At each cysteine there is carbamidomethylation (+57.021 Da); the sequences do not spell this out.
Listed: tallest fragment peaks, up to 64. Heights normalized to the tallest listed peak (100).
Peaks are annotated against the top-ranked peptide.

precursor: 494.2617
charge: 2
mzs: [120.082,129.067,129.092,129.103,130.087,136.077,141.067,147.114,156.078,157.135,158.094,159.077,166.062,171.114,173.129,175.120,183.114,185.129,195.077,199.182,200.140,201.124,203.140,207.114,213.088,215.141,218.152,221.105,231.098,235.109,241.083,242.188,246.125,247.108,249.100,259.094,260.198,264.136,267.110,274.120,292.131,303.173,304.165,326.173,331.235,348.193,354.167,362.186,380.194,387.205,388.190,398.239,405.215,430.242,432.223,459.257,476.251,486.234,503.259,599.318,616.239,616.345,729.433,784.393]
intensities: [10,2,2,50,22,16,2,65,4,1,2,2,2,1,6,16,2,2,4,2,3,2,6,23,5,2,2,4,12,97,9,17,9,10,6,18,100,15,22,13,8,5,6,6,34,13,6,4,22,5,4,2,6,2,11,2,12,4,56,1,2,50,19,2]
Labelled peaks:
m/z 158.094: y1-NH3
m/z 175.120: y1
m/z 231.098: a2
m/z 241.083: b2-H2O
m/z 259.094: b2
m/z 304.165: y2
m/z 354.167: b3-H2O
m/z 432.223: y3
m/z 486.234: y4-NH3
m/z 503.259: y4
m/z 599.318: y5-NH3
m/z 616.345: y5
m/z 729.433: y6
Suggested sequence: EEILAQER
Confidence: 99%
Modifications: none
Formula: C41H70N12O16
Error: +5.6 ppm
Share of listed intensity explained: 24%
Backbone bonds with an ion: 6 of 7
Precursor neutral mass: 986.509 Da

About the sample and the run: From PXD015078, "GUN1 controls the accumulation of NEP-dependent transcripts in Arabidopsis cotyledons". The material is from Arabidopsis thaliana. Sample conditions: strain: Col-0; genotype: wild type; material: seedlings (cotyledons); treatment: lincomycin; time: 6 days after sowing; extract: soluble protein fraction. Peptides were produced with trypsin as the protease. For these measurements the instrument was Q Exactive.